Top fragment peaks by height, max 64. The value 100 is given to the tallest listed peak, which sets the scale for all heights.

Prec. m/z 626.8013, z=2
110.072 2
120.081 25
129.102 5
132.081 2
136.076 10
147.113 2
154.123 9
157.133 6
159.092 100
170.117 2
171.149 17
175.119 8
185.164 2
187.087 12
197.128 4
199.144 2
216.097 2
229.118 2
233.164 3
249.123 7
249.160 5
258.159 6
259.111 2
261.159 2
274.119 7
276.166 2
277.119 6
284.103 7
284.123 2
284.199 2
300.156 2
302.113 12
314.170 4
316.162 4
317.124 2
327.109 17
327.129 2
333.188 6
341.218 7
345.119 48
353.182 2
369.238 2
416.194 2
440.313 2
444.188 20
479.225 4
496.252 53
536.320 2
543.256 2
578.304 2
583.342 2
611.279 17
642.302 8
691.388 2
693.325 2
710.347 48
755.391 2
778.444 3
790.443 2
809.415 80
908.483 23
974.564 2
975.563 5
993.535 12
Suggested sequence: [Carbamyl]-DWVVVDYGTR [85%]
Modified residues: carbamylation on the N-terminus | Chemical formula: C56H81N15O18 | Monoisotopic mass: 1251.5884 Da | Precursor mass error: -0.3 ppm | Matched intensity: 72% | Bond coverage: 8 of 9 | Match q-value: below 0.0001 | Organism: Mus musculus
Peak identities:
136.076  imm Y
159.092  imm W
171.149  internal VV-CO
175.119  y1
199.144  internal VV
258.159  y2-H2O
276.166  y2
314.170  internal VVD
316.162  y3-NH3
317.124  a2
327.109  b2-H2O
333.188  y3
345.119  b2
416.194  a3
444.188  b3
479.225  y4-NH3
496.252  y4
543.256  b4
611.279  y5
693.325  y6-NH3
710.347  y6
809.415  y7
908.483  y8

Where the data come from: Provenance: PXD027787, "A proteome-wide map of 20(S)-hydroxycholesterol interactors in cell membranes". Material from Mus musculus was analysed. Enzyme used for proteolysis: trypsin. Fragmentation method: HCD.